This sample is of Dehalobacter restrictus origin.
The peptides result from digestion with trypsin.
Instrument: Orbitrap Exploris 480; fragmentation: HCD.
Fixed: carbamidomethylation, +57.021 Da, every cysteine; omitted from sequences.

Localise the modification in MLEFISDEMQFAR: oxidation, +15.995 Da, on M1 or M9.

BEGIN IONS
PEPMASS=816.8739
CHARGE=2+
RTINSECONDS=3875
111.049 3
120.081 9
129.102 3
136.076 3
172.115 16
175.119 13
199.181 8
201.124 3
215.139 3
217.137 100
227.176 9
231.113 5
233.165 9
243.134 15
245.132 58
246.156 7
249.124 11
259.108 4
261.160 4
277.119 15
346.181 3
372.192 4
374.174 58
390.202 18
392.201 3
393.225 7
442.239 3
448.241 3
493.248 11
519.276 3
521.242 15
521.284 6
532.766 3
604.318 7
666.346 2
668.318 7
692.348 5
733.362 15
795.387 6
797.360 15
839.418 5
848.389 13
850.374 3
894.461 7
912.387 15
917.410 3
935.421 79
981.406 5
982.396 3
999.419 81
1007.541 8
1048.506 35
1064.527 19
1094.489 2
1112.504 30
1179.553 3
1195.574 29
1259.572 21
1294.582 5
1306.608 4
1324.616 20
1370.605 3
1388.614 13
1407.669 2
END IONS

ion(s): b2 at 245.132, b3 at 374.174 and y8 at 999.419 | fits: M9 | does not fit: M1. It is on M9, making the peptide MLEFISDEM(+15.99)QFAR.

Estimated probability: 0.99
Fragment annotation:
m/z 175.119: y1
m/z 246.156: y2
m/z 393.225: y3
m/z 521.284: y4
m/z 668.318: y5
m/z 797.360: y6
m/z 912.387: y7
m/z 999.419: y8
m/z 1112.504: y9
m/z 1259.572: y10
m/z 1388.614: y11
m/z 245.132: b2
m/z 374.174: b3
m/z 521.242: b4
m/z 604.318: y5-CH4SO
m/z 733.362: y6-CH4SO
m/z 848.389: y7-CH4SO
m/z 935.421: y8-CH4SO
m/z 981.406: y8-H2O
m/z 982.396: y8-NH3
m/z 1048.506: y9-CH4SO
m/z 1094.489: y9-H2O
m/z 1195.574: y10-CH4SO
m/z 1324.616: y11-CH4SO
m/z 1370.605: y11-H2O
m/z 217.137: a2
m/z 346.181: a3
m/z 493.248: a4
m/z 201.124: internal IS
m/z 215.139: internal LE-CO
m/z 233.165: internal FI-CO
m/z 243.134: internal LE
m/z 249.124: internal EF-CO
m/z 259.108: internal EF-H2O
m/z 261.160: internal FI
m/z 277.119: internal EF
m/z 372.192: internal LEF-H2O
m/z 390.202: internal LEF
m/z 120.081: imm. F